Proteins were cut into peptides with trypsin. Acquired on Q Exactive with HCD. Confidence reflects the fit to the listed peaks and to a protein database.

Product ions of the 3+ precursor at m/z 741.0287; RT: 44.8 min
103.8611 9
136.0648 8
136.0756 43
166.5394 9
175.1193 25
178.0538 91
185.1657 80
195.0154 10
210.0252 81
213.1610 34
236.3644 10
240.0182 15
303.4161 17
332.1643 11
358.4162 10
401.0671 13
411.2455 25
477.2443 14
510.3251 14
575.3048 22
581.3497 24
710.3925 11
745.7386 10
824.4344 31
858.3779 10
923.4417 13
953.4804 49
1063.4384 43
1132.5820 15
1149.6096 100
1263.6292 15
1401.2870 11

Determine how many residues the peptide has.
Its length is 19 residues.

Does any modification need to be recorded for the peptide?
Yep: carbamidomethylation on C6.

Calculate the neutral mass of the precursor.
Take the m/z, subtract 1.00728, multiply what remains by 3, and you get 2220.064 Da.

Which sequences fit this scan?
LVYSTC[Carbamidomethyl]SFNPVENEAVVHR (99%)

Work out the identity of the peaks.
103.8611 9 ?
136.0648 8 ?
136.0756 43 imm. Y
166.5394 9 ?
175.1193 25 y1+
178.0538 91 ?
185.1657 80 a2+
195.0154 10 ?
210.0252 81 ?
213.1610 34 b2+
236.3644 10 ?
240.0182 15 ?
303.4161 17 ?
332.1643 11 ?
358.4162 10 ?
401.0671 13 ?
411.2455 25 y3+
477.2443 14 y8++
510.3251 14 ?
575.3048 22 y10++
581.3497 24 y5+
710.3925 11 y6+
745.7386 10 ?
824.4344 31 y7+
858.3779 10 ?
923.4417 13 y16++
953.4804 49 y8+
1063.4384 43 ?
1132.5820 15 y10-NH3+
1149.6096 100 y10+
1263.6292 15 y11+
1401.2870 11 ?

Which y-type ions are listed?
y1, y3, y5, y6, y7, y8, y10, y11 and y16.